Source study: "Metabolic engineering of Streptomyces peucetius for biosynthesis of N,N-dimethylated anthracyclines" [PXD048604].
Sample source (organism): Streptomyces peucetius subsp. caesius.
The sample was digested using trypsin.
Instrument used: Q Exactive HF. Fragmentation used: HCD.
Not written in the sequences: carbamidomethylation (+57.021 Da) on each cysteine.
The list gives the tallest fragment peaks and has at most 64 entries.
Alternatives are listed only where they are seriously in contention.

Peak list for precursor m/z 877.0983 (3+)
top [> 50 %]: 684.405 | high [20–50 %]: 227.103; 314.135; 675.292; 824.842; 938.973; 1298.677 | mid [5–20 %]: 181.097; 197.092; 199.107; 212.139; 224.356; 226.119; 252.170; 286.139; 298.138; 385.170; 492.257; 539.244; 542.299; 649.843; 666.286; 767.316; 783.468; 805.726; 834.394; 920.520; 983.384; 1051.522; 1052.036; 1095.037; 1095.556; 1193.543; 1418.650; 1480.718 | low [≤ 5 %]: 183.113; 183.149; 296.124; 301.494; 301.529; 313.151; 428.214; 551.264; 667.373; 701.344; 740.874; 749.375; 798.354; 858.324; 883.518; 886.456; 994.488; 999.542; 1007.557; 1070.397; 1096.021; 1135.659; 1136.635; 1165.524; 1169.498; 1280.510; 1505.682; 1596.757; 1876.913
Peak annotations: 197.092 b2-H2O; 296.124 internal PES-H2O; 298.138 internal APE; 313.151 internal SPQ; 314.135 internal PES; 385.170 internal APES; 539.244 internal PESPQ; 667.373 y6-NH3; 684.405 y6; 740.874 y13^2; 783.468 y7; 805.726 y22^3; 920.520 y8; 938.973 y17^2; 994.488 y18-NH3^2; 1007.557 y9; 1051.522 y19^2; 1095.037 y20^2; 1135.659 y10; 1480.718 y13; 1876.913 y17
Hits:
#1 [Acetyl]-TAPESPQPIADDDDKSHVPPLTTR, probable
Modified residues: acetylation on the N-terminus | Mass error: +2.4 ppm | Bonds covered: 10 of 23 | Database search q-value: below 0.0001 | Measured neutral mass: 2628.273 Da | Order taken from the database: T1-A2, P3-E4, P6-Q7, P8-D11, P19-R24